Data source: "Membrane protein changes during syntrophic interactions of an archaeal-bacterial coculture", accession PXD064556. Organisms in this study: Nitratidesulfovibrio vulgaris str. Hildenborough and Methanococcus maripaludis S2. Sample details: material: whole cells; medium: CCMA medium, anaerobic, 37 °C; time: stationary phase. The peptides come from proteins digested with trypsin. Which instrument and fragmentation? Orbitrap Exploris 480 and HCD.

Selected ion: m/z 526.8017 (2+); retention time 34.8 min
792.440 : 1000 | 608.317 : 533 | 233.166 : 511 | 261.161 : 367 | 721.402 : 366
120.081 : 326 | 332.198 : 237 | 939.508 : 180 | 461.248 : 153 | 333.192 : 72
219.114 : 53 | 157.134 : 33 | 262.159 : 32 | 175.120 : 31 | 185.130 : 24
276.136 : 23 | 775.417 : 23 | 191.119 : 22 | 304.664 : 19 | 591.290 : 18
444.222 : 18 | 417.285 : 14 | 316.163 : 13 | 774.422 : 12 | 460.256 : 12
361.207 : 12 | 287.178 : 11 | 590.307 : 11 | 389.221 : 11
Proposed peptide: LFALFQASR (prob. 99%)
Modifications: none
Elemental formula: C50H77N13O12
Error: +7.0 ppm
Backbone bonds with an ion: 7 of 8
Protein match: Mechanosensitive ion channel family protein (DVU_1544, Q72BU0)
Position in protein: 101-109
Matched peaks: 175.120 = y1+; 333.192 = y3+; 461.248 = y4+; 608.317 = y5+; 304.664 = y5++; 721.402 = y6+; 361.207 = y6++; 792.440 = y7+; 939.508 = y8+; 261.161 = b2+; 332.198 = b3+; 316.163 = y3-NH3+; 444.222 = y4-NH3+; 590.307 = y5-H2O+; 591.290 = y5-NH3+; 775.417 = y7-NH3+; 774.422 = b7-NH3+; 233.166 = a2+; 157.134 = internal AL-CO; 185.130 = internal AL; 191.119 = internal FA-CO; 219.114 = internal FA; 276.136 = internal FQ; 389.221 = internal LFQ; 460.256 = internal ALFQ; 120.081 = Imm-F